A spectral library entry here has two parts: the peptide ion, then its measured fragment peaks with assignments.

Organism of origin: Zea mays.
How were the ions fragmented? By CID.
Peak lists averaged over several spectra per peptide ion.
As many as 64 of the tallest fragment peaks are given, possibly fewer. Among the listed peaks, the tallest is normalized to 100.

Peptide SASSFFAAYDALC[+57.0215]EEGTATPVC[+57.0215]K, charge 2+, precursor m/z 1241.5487
    462.190=18 [b5-H2O]
    480.200=14 [b5]
    503.256=100 [y4]
    522.226=11
    604.299=36 [y5]
    609.256=14 [b6-H2O]
    627.272=19 [b6]
    662.280=13
    670.308=7 [a7]
    675.344=28 [y6]
    680.292=24 [b7-H2O]
    698.302=37 [b7]
    741.346=9 [a8]
    751.334=48 [b8-H2O]
    769.348=24 [b8]
    776.389=17 [y7]
    833.407=31 [y8]
    914.391=8 [b9-H2O]
    932.402=17 [b9]
    944.438=17 [y9-H2O]
    964.455=12
    1029.411=7 [b10-H2O]
    1048.416=13
    1091.496=20 [y10]
    1118.466=12 [b11]
    1232.550=25 [precursor-H2O++]
    1233.024=20 [precursor-NH3++]
    1244.106=16
    1251.515=16 [y11]
    1252.516=20 [y11 isotope]
    1365.601=12
    1435.635=9 [y13]
    1550.656=10 [y14]
    1551.692=9
Confidence: 0.99

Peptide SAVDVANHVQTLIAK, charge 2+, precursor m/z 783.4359
    373.163=71 [b4]
    444.240=20
    473.236=13
    515.245=23
    545.354=37 [y5]
    547.805=34 [y10++]
    548.308=41 [y10++ isotope]
    597.350=36 [y11++]
    597.847=46 [y11++ isotope]
    609.817=17 [b12-NH3++]
    618.316=20 [b12++]
    654.854=69 [y12++]
    673.416=43 [y6]
    676.342=23
    679.316=21
    704.388=45 [y13++]
    704.900=36 [y13++ isotope]
    734.333=24
    765.435=20
    772.474=81 [y7]
    774.417=27 [precursor-H2O++]
    774.914=100 [precursor-NH3++]
    794.364=70 [b8]
    893.438=60 [b9]
    909.536=27 [y8]
    965.445=15
    1021.497=17 [b10]
    1023.572=42 [y9]
    1036.550=28
    1094.621=45 [y10]
    1154.514=17
    1193.675=9 [y11]
    1235.628=34 [b12]
    1351.668=11
Confidence: 0.99

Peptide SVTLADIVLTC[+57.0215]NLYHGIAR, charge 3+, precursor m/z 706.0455
    270.141=12 [b3-H2O]
    284.132=13
    288.150=16 [b3]
    383.223=16 [b4-H2O]
    399.217=7 [internal ADIV]
    401.196=14 [internal TLAD]
    401.233=9 [b4]
    416.255=16 [y4]
    470.212=9
    472.269=9 [b5]
    496.270=6
    500.209=8
    514.278=13
    528.201=10
    552.269=8 [y9++]
    553.313=23 [y5]
    585.300=31
    587.295=10 [b6]
    595.336=8
    602.789=28 [y10++]
    659.330=34 [y11++]
    682.369=8 [b7-H2O]
    683.366=9
    700.033=11 [precursor-H2O+++]
    700.387=100
    708.864=53 [y12++]
    714.279=10
    716.372=23 [y6]
    756.897=7 [y13-NH3++]
    765.406=19 [y13++]
    822.919=43 [y14++]
    829.452=11 [y7]
    858.437=68 [y15++]
    886.465=36
    914.980=19 [y16++]
    943.499=16 [y8]
    956.489=6 [y17-H2O++]
    965.501=47 [y17++]
    1072.544=10
    1103.527=17 [y9]
    1169.599=9
    1204.573=21 [y10]
    1317.662=12 [y11]
Confidence: 0.99

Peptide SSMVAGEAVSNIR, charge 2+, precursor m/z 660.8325
    261.088=3
    288.095=19 [b3-H2O]
    302.142=3
    306.109=12 [b3]
    309.153=3
    310.111=3
    318.142=3 [internal SMV]
    329.138=5 [internal AGEA]
    341.119=3
    343.200=3
    359.170=5 [internal MVAG]
    377.141=2
    377.186=5
    382.203=4
    396.152=3
    400.211=3
    405.168=11
    407.178=3
    432.161=3
    445.200=3
    459.203=3
    460.201=4
    466.184=3
    476.214=3 [b5]
    489.270=11 [y4]
    490.283=7
    507.921=4
    513.214=4
    537.762=3
    560.236=3
    563.208=5
    571.306=5 [y5-NH3]
    576.579=5
    587.277=2
    588.338=19 [y5]
    614.239=4
    615.264=3
    619.662=3
    624.601=3
    650.231=5
    671.335=3
    671.369=8
    693.267=3
    693.778=3
    703.335=3
    715.313=4
    720.802=4
    733.804=3
    753.807=4
    771.316=3
    772.824=3
    788.414=16 [y7]
    827.462=4
    845.432=100 [y8]
    869.410=5
    880.868=2
    898.460=4 [y9-H2O]
    908.378=3
    916.473=89 [y9]
    919.468=4
    920.414=3
    927.886=3
    1015.539=14 [y10]
    1064.483=3
Confidence: 0.99

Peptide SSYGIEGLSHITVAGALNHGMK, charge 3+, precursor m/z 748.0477
    320.117=15 [b3-H2O]
    341.212=25
    368.148=14
    386.161=13
    395.149=40 [b4]
    439.186=16
    457.197=13
    472.227=14 [y4]
    480.236=18 [a5]
    490.222=10 [b5-H2O]
    508.233=18 [b5]
    510.218=15
    528.234=12
    586.268=16 [y5]
    623.304=13 [b12++]
    674.852=12 [y13++]
    690.016=21 [y20+++]
    699.347=17 [y6]
    718.366=16 [y14++]
    719.361=15
    738.366=13
    770.382=11 [y7]
    774.909=7 [y15++]
    795.399=12
    801.440=13
    803.416=47 [y16++]
    827.409=52 [y8]
    854.448=22
    858.458=47
    858.934=17 [y17-H2O++]
    859.438=28 [y17-H2O++ isotope]
    867.940=79 [y17++]
    898.444=39 [y9]
    924.482=22 [y18++]
    952.994=75 [y19++]
    953.492=100 [y19++ isotope]
    971.544=31
    997.512=17 [y10]
    1012.516=29
    1034.524=30 [y20++]
    1042.579=27
    1098.558=25 [y11]
    1113.608=17
    1198.616=12
    1241.672=11
Confidence: 0.99